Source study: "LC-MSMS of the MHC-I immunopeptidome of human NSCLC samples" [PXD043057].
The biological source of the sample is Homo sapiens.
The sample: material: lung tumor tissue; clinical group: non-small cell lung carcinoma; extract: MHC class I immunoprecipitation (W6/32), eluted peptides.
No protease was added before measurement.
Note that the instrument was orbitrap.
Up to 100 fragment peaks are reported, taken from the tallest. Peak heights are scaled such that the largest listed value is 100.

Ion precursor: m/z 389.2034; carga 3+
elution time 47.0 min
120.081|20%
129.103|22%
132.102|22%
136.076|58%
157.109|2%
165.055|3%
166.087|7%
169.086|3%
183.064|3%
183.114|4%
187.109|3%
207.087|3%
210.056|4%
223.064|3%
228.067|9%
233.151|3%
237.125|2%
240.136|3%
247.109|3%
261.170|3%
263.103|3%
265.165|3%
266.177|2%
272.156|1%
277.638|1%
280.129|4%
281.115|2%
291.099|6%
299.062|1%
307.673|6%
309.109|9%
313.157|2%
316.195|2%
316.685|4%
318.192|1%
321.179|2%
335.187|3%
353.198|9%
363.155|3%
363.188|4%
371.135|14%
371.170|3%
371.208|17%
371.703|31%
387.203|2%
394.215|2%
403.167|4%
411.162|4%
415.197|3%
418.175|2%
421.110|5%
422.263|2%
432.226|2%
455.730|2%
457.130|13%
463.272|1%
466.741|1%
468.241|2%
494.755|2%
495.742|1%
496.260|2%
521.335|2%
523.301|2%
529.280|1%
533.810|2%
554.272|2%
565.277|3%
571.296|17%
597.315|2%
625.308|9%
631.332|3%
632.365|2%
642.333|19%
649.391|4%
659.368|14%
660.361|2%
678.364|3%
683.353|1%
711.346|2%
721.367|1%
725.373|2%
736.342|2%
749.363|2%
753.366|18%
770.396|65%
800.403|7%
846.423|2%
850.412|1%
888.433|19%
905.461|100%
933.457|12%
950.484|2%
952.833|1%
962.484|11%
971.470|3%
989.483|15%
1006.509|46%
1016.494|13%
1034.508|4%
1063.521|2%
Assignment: REERAQYTL
Estimated confidence: near certain
Other possibilities: none found
Modified residues: none; Formula: C49H80N16O17; Precursor mass error: -0.3 ppm; Intensity explained: 51%; Neutral mass: 1164.588 Da
Peak labels: 132.102: y1 | 233.151: y2 | 415.197: b3 | 571.296: b4 | 642.333: b5 | 770.396: b6 | 933.457: b7 | 1034.508: b8 | 554.272: b4-NH3 | 277.638: b4-NH3^2 | 625.308: b5-NH3 | 313.157: b5-NH3^2 | 753.366: b6-NH3 | 1016.494: b8-H2O | 387.203: a3 | 905.461: a7 | 1006.509: a8 | 136.076: immonium Y